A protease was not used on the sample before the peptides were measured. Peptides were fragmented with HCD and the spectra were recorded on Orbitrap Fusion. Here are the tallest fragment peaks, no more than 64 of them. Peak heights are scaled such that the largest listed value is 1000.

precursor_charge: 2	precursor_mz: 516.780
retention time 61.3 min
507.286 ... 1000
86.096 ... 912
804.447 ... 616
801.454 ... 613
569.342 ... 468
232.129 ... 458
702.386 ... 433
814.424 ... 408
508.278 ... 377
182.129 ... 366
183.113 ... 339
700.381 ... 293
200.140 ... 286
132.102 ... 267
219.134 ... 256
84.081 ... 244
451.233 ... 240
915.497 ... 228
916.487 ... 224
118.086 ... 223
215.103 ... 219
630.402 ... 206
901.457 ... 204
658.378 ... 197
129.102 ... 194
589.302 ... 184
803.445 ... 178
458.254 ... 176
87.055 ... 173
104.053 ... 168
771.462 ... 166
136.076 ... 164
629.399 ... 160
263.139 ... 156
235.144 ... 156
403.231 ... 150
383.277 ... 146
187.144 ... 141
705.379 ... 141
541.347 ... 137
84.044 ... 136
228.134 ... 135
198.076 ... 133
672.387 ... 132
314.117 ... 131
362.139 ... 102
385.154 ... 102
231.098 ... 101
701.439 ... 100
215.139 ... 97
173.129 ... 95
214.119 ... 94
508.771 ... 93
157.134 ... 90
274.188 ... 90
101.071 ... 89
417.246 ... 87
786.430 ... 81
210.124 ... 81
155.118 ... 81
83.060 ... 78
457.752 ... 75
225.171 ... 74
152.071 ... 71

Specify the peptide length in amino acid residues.
Residue count: 9.

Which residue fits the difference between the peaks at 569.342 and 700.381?
The spacing of 131.039 matches methionine (M), whose residue mass is 131.040.

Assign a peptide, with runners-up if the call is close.
RLIGEMNSL
ID confidence: 0.99

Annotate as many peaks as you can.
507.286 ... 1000 [n/a]
86.096 ... 912 [immonium L/I]
804.447 ... 616 [n/a]
801.454 ... 613 [n/a]
569.342 ... 468 [b_5]
232.129 ... 458 [n/a]
702.386 ... 433 [n/a]
814.424 ... 408 [b_7]
508.278 ... 377 [n/a]
182.129 ... 366 [n/a]
183.113 ... 339 [n/a]
700.381 ... 293 [b_6]
200.140 ... 286 [n/a]
132.102 ... 267 [y_1]
219.134 ... 256 [y_2]
84.081 ... 244 [n/a]
451.233 ... 240 [b_8++]
915.497 ... 228 [n/a]
916.487 ... 224 [n/a]
118.086 ... 223 [n/a]
215.103 ... 219 [n/a]
630.402 ... 206 [n/a]
901.457 ... 204 [b_8]
658.378 ... 197 [n/a]
129.102 ... 194 [n/a]
589.302 ... 184 [n/a]
803.445 ... 178 [n/a]
458.254 ... 176 [n/a]
87.055 ... 173 [immonium N]
104.053 ... 168 [immonium M]
771.462 ... 166 [n/a]
136.076 ... 164 [n/a]
629.399 ... 160 [n/a]
263.139 ... 156 [n/a]
235.144 ... 156 [n/a]
403.231 ... 150 [n/a]
383.277 ... 146 [b_3]
187.144 ... 141 [n/a]
705.379 ... 141 [n/a]
541.347 ... 137 [a_5]
84.044 ... 136 [immonium E-H2O]
228.134 ... 135 [n/a]
198.076 ... 133 [n/a]
672.387 ... 132 [a_6]
314.117 ... 131 [n/a]
362.139 ... 102 [n/a]
385.154 ... 102 [n/a]
231.098 ... 101 [n/a]
701.439 ... 100 [n/a]
215.139 ... 97 [n/a]
173.129 ... 95 [n/a]
214.119 ... 94 [n/a]
508.771 ... 93 [n/a]
157.134 ... 90 [n/a]
274.188 ... 90 [n/a]
101.071 ... 89 [n/a]
417.246 ... 87 [n/a]
786.430 ... 81 [a_7]
210.124 ... 81 [n/a]
155.118 ... 81 [n/a]
83.060 ... 78 [n/a]
457.752 ... 75 [n/a]
225.171 ... 74 [n/a]
152.071 ... 71 [n/a]

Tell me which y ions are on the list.
y1 and y2.

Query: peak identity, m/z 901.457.
That's b_8 at m/z 901.457, in other words the first 8 residues (RLIGEMNS), charge 1+.

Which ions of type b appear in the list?
b3, b5, b6, b7 and b8.

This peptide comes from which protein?
Syntaxin-18 (STX18, Q9P2W9), residues 241 to 249.